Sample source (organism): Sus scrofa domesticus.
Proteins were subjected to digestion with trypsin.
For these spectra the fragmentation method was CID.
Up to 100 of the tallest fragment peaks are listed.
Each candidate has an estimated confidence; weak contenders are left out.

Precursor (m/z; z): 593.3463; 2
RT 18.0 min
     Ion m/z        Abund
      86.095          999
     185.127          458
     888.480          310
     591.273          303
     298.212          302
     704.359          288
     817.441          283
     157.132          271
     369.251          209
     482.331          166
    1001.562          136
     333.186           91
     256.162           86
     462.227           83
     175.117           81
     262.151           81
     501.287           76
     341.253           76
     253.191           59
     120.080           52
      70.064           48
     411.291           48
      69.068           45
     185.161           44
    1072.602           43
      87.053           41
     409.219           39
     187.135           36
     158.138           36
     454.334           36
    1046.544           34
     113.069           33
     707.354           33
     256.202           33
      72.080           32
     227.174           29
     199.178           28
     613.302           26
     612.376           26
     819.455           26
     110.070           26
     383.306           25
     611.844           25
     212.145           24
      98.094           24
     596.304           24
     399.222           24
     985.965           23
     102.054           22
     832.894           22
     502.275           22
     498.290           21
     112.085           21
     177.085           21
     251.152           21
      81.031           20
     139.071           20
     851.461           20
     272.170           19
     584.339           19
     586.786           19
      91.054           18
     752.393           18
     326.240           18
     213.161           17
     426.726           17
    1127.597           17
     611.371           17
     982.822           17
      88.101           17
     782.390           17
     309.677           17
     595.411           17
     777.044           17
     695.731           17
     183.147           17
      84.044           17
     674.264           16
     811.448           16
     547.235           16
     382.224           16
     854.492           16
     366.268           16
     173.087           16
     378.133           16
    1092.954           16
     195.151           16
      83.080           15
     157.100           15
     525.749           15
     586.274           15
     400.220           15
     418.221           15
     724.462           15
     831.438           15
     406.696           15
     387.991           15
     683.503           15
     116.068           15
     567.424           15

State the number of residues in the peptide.
11 residues.

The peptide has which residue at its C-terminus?
Arginine (R).

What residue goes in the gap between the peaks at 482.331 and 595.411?
The interval measures 113.080 and matches leucine or isoleucine (L/I), residue mass 113.084.

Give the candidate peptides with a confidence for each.
- IAIALLEEASR | 99%

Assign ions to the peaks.
84.044 is imm. E-H2O | 86.095 is imm. L/I | 102.054 is imm. E | 157.132 is a2 | 175.117 is y1 | 185.127 is b2 | 199.178 is int(LL-CO) | 227.174 is int(LL) | 262.151 is y2 | 298.212 is b3 | 333.186 is y3 | 341.253 is a4 | 369.251 is b4 | 400.220 is y7-H2O 2+ | 409.219 is y7 2+ | 462.227 is y4 | 482.331 is b5 | 501.287 is y9 2+ | 567.424 is a6 | 584.339 is prec-H2O 2+ | 591.273 is y5 | 595.411 is b6 | 704.359 is y6 | 724.462 is b7 | 817.441 is y7 | 888.480 is y8 | 1001.562 is y9 | 1072.602 is y10